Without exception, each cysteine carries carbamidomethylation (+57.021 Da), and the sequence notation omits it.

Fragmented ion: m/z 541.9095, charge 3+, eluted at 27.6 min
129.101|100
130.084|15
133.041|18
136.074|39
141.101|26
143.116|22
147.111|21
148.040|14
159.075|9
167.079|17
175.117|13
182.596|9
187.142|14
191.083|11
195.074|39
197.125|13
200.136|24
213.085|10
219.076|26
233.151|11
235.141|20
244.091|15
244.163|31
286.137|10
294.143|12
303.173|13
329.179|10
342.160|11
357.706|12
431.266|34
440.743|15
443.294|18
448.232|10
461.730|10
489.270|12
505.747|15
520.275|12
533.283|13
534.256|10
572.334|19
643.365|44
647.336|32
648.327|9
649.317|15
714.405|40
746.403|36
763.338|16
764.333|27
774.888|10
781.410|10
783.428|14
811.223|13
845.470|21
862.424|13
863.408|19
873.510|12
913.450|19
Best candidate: GGEMM[+15.9949]ECVAAEAKPK
Confidence: uncertain
Next best: GGEM[+15.9949]MECVAAEAKPK [uncertain]
These differ only in where the modification sits.
Observed mass: 1622.707 Da
Explained peaks, taking the likeliest candidate: 147.111 y1 +K, 244.163 y2 +P, 443.294 y4 +AK, 572.334 y5 +E, 643.365 y6 +A, 714.405 y7 +A, 357.706 y7++, 244.091 b3 +GGE, 811.223 b7, 129.101 y1-H2O, 130.084 y1-NH3, 133.041 immonium C(cam)

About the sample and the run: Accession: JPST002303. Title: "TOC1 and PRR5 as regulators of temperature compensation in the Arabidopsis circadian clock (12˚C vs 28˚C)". The analysed material came from Arabidopsis thaliana. Enzymatic digestion was performed using trypsin. The measurements used Orbitrap Exploris 480 as the mass spectrometer and HCD for fragmentation.